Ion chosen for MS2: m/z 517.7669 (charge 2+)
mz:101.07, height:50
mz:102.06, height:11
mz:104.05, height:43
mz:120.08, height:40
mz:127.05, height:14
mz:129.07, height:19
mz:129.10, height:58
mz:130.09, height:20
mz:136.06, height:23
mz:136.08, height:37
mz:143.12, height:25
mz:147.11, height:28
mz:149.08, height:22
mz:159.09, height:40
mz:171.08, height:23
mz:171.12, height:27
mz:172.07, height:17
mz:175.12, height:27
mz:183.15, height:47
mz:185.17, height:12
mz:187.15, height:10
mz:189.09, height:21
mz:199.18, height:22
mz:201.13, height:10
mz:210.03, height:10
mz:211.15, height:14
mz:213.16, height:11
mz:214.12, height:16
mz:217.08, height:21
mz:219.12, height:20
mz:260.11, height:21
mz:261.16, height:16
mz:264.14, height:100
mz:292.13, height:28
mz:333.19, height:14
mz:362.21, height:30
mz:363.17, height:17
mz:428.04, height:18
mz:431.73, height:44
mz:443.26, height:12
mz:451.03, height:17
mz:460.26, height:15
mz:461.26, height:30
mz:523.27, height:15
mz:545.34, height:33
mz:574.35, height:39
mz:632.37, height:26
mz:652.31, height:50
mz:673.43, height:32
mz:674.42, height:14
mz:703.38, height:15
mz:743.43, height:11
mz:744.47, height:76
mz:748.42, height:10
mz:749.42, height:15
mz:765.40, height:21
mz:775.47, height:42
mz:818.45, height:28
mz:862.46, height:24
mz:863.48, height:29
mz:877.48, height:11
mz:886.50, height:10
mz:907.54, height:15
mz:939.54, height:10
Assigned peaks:
mz,ion
129.10,y1-H2O
159.09,Imm-W
545.34,y5
818.45,y7
147.11,y1
632.37,y6
217.08,b2
189.09,a2
130.09,y1-NH3
Best match: TDWSPSTIK
Certainty: 90%
Modifications: none
Chemical formula: C46H71N11O16
Theoretical neutral mass: 1033.5080 Da
Precursor mass error: +10.8 ppm
Explained intensity: 17%
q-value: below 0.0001
Measured neutral mass: 1033.519 Da
Order taken from the database: T1-D2, P5-I8
Apparently also in the isolation window: GNPIENSFR, 2+, precursor 517.26. Ions: b2 172.07, y1 175.12, y4 523.27, y5 652.31, y6 765.40, y7 862.46

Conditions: Proteins were digested with trypsin. Instrument and fragmentation method: Q Exactive HF-X, HCD.